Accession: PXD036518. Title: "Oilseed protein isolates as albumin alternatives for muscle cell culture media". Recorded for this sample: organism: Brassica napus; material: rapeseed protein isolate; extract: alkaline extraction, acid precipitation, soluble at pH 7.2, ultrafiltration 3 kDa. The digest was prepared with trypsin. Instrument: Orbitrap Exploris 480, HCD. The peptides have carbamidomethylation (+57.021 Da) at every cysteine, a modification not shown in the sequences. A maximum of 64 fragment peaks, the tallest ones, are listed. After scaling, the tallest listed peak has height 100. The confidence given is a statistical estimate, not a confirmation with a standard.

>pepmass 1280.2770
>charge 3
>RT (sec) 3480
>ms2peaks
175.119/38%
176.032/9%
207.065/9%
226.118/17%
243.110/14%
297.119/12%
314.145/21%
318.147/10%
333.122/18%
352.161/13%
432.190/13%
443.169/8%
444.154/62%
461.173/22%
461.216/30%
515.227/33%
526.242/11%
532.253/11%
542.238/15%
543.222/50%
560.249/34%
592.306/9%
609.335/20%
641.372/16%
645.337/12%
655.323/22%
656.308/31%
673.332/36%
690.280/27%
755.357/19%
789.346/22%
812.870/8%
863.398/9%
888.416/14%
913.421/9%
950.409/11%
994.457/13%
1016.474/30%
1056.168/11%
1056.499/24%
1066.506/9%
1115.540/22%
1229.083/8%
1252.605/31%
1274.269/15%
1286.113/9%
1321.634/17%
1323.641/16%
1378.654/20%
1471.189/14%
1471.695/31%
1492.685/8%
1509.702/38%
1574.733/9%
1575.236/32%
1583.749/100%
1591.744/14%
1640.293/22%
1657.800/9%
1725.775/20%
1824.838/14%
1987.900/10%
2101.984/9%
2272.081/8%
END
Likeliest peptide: QNAM(ox)VLPQWNANANAVLYVTDGEAHVQVVNDNGDR 0.99
Monoisotopic mass: 3837.8129 Da; Precursor mass error: -1.0 ppm; Share of listed intensity explained: 80%; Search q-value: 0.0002; Observed mass: 3837.809 Da
Fragment annotation:
y1 175.119
int. PQ 226.118
b2 243.110
b3-NH3 297.119
b3 314.145
int. AM(ox)V 318.147
int. NAM(ox) 333.122
int. NAM(ox)V 432.190
b4-H2O 443.169
b4-NH3 444.154
y4 461.216
int. PQWN 526.242
a5 532.253
b5-H2O 542.238
b5-NH3 543.222
b5 560.249
b6-CH4SO 609.335
a6 645.337
b6-H2O 655.323
b6-NH3 656.308
b6 673.332
y6 690.280
y14++ 755.357
y7 789.346
y15++ 812.870
y16++ 863.398
y8 888.416
y18++ 994.457
y9 1016.474
b9-H2O 1066.506
y10 1115.540
y11 1252.605
precursor-H2O+++ 1274.269
y12 1323.641
y27++ 1471.189
y27++ iso1 1471.695
y14-NH3 1492.685
y14 1509.702
y29-H2O++ 1574.733
y29-NH3++ 1575.236
y29++ 1583.749
y30++ 1640.293
y16 1725.775
y17 1824.838
y18 1987.900